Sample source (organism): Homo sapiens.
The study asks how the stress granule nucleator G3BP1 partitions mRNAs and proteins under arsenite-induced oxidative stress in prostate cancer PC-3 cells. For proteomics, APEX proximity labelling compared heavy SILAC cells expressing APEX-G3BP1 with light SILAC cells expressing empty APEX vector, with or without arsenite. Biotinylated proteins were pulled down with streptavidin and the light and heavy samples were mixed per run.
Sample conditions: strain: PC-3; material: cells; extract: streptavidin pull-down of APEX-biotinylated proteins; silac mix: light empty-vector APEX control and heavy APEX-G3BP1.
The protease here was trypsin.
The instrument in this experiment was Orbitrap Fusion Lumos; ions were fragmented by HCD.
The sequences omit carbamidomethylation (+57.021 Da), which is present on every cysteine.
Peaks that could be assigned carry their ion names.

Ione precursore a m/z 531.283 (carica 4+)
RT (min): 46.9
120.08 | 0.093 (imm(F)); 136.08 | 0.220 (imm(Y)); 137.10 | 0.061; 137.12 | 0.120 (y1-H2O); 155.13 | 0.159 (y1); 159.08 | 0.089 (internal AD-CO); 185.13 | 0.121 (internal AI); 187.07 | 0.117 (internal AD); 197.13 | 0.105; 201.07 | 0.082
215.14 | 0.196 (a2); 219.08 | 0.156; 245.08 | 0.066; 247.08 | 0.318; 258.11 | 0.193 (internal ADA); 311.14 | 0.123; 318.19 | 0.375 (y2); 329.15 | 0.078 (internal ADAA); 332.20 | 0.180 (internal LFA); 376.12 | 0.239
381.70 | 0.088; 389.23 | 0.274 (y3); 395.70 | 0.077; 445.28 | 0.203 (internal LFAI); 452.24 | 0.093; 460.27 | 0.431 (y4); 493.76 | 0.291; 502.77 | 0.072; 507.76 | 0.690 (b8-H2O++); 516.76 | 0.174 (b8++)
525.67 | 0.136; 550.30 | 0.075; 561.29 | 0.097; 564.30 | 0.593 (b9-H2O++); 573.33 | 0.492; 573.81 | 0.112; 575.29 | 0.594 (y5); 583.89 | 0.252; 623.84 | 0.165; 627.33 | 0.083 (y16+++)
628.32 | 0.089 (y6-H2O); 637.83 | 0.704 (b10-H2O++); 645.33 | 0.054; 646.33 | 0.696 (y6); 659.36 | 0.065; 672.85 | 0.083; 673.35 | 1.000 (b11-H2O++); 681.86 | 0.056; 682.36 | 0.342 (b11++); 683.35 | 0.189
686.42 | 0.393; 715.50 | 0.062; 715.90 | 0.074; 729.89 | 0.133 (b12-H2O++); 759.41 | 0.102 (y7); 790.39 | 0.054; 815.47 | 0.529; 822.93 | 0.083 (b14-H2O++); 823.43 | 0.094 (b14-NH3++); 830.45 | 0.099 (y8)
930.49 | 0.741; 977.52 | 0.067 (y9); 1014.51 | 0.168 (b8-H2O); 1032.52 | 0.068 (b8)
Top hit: ELYER[+10.0083]PPHLFAIADAAYK[+8.0142] - 0.99
Calculated mass: 2121.1014 Da
Cleavages seen: 11 of 17
Organism: Homo sapiens